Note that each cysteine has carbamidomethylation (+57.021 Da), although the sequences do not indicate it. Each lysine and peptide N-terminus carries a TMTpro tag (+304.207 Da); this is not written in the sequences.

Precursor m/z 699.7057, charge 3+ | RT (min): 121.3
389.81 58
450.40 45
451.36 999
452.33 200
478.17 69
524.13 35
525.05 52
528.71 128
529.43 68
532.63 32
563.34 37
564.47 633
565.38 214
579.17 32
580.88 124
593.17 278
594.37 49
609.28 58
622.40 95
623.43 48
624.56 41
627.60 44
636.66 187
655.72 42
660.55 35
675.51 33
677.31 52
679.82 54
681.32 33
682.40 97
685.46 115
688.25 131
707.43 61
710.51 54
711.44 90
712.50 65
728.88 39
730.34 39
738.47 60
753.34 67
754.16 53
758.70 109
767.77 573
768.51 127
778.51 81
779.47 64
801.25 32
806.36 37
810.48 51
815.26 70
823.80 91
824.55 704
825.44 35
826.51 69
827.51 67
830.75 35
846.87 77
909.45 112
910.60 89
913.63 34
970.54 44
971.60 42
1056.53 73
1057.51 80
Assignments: 451.36: y1; 564.47: y2; 711.44: y3; 826.51: y4; 913.63: y5; 970.54: y6; 660.55: y9++; 707.43: b4; 778.51: b5; 909.45: b6; 1056.53: b7; 528.71: b7++; 593.17: b9++; 636.66: b10++; 767.77: b12++; 823.80: b13++; 452.33: y1 iso1; 565.38: y2 iso1
Interpretation: ASMIAMM(+15.99)AGSDFIK
Match confidence: 90%
Other possibilities: ASMIAM(+15.99)MAGSDFIK - 10%
The site of the modification is ambiguous.
Chemical formula: C79[13C]14H155N17[15N]4O26S3 | Cleavages seen: 10 of 13 | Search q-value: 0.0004 | Precursor neutral mass: 2096.095 Da | Residues the ladder does not order: A1-I4

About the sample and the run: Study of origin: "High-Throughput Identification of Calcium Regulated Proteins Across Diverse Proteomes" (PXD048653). The sample was obtained from Homo sapiens. Proteolysis was carried out with trypsin. Instrument = Orbitrap Eclipse; fragmentation = CID. MS2 resolution: low (0.5 m/z tolerance).